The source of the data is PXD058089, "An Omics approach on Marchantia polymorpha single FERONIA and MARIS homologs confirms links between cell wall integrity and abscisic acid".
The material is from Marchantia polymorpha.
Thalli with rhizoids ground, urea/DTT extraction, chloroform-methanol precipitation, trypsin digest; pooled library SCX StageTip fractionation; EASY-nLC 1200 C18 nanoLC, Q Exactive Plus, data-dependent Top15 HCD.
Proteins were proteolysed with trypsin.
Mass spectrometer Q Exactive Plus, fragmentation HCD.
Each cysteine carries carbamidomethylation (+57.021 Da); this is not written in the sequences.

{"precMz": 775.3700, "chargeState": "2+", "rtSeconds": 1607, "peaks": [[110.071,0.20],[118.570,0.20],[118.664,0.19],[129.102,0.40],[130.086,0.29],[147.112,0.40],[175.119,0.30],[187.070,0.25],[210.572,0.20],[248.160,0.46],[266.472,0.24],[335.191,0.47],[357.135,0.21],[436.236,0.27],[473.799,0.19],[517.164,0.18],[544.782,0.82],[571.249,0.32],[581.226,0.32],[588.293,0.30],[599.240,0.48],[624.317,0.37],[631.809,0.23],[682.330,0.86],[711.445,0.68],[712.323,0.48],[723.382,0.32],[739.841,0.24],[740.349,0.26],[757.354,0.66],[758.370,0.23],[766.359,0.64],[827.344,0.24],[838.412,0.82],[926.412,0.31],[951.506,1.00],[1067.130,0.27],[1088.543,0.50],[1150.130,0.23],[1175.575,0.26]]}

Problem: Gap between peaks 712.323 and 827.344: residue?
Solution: Gap: 115.021 | Match: aspartate (D) | Residue mass: 115.027

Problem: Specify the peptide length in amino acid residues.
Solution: Residue count: 15.

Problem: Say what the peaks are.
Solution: 147.112 is y1+, 248.160 is y2+, 335.191 is y3+, 436.236 is y4+, 624.317 is y6+, 723.382 is y7+, 838.412 is y8+, 951.506 is y9+, 1088.543 is y10+, 544.782 is y10++, 1175.575 is y11+, 588.293 is y11++, 631.809 is y12++, 682.330 is y13++, 739.841 is y14++, 187.070 is b2+, 599.240 is b6+, 712.323 is b7+, 827.344 is b8+, 926.412 is b9+, 129.102 is y1-H2O+, 130.086 is y1-NH3+, 357.135 is b4-H2O+, 581.226 is b6-H2O+, 766.359 is prec-H2O++, 110.071 is imm. H, 740.349 is y14++ iso1

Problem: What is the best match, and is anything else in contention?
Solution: ADTSSHLDVSTTSTK (99%)